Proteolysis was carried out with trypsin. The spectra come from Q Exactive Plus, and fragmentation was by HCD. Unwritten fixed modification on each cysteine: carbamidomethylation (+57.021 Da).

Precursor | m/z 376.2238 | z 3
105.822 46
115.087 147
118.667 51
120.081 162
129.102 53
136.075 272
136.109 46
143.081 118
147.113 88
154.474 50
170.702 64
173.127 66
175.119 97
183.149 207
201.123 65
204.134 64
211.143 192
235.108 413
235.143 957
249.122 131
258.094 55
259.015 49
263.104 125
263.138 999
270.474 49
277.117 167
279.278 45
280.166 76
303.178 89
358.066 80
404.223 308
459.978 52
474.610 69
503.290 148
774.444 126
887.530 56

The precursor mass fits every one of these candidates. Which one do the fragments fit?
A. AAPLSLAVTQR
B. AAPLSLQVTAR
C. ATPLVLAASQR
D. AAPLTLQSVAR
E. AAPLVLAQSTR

AAPLSLAVTQR, candidate A. Matched b and y ions: 7 for A, 4 for B, 2 for C, 4 for D and 4 for E.

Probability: 0.99
Fragment assignments:
115.09 → a2+
143.08 → b2+
175.12 → y1+
303.18 → y2+
404.22 → y3+
503.29 → y4+
774.44 → y7+
887.53 → y8+